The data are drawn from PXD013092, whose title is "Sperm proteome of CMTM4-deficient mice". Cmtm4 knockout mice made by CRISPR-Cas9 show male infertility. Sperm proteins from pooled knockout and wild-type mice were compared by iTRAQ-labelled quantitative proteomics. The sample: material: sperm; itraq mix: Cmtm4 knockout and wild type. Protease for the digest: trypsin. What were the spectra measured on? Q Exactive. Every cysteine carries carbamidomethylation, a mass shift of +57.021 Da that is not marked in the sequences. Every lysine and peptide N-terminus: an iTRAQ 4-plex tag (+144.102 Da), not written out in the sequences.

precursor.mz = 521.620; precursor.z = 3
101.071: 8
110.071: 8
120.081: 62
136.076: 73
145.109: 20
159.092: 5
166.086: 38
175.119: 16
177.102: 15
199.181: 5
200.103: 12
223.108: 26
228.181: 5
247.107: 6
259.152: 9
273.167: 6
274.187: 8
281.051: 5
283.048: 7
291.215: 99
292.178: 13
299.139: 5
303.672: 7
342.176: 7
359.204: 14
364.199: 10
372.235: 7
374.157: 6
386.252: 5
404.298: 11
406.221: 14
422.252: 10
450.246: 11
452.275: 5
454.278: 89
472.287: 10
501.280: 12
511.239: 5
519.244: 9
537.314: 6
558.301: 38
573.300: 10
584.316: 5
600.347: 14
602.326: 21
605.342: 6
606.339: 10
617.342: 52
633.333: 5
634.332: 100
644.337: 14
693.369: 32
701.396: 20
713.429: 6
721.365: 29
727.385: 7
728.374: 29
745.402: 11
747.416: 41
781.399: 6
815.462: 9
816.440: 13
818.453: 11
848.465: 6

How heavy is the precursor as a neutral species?
It is 1561.838 Da, since (m/z − 1.00728) × 3 gives that value.

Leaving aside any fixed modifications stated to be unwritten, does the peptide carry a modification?
No.

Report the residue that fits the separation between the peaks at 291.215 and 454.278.
The residue matching the gap of 163.063 is tyrosine (Y), residue mass 163.063.

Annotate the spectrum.
imm Q	101.071
imm F	120.081
imm Y	136.076
cleaved tag	145.109
int(AQ)	200.103
y1-NH3	274.187
y1	291.215
b1	292.178
b2	406.221
y2	454.278
a4	606.339
y3	617.342
b4	634.332
y4-H2O	727.385
y4-NH3	728.374
y4	745.402
b5	747.416
y5	816.440
b6	818.453

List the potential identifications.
{"FNDILAQYYK": 0.99}

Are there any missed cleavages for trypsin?
No site was missed.

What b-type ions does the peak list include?
b1, b2, b4, b5 and b6.